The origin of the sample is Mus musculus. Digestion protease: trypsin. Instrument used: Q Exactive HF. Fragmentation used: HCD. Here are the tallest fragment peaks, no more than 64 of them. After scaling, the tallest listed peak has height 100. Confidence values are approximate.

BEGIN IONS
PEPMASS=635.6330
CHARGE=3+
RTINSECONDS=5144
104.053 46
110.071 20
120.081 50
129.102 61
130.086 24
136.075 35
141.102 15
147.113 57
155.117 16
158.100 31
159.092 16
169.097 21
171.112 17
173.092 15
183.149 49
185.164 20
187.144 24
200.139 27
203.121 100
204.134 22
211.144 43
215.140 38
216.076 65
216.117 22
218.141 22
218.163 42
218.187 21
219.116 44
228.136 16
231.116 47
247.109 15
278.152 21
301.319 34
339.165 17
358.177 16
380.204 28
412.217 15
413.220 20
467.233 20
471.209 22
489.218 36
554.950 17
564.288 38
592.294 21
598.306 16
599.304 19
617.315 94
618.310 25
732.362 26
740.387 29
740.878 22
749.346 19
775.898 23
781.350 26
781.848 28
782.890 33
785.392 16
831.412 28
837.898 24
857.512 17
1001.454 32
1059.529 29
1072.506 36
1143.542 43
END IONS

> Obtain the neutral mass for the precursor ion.
(m/z − 1.00728) × 3 = 1903.877 Da.

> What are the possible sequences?
MVIGM[+15.9949]DVAASEFYRDGK - 99%

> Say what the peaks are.
immonium M (104.053) | immonium F (120.081) | y1-H2O (129.102) | y1-NH3 (130.086) | immonium Y (136.075) | y1 (147.113) | a2 (203.121) | y2 (204.134) | b2 (231.116) | y14-CH4SO^2 (749.346) | y14^2 (781.350) | y14^2 isotope (781.848) | y6 (785.392) | y15^2 (837.898) | y9 (1072.506) | y10 (1143.542)

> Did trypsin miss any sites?
Missed after R14; count 1.

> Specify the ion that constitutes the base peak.
The annotation at m/z 203.121 is a2, which stands for the first 2 residues (MV), charge 1+, minus CO.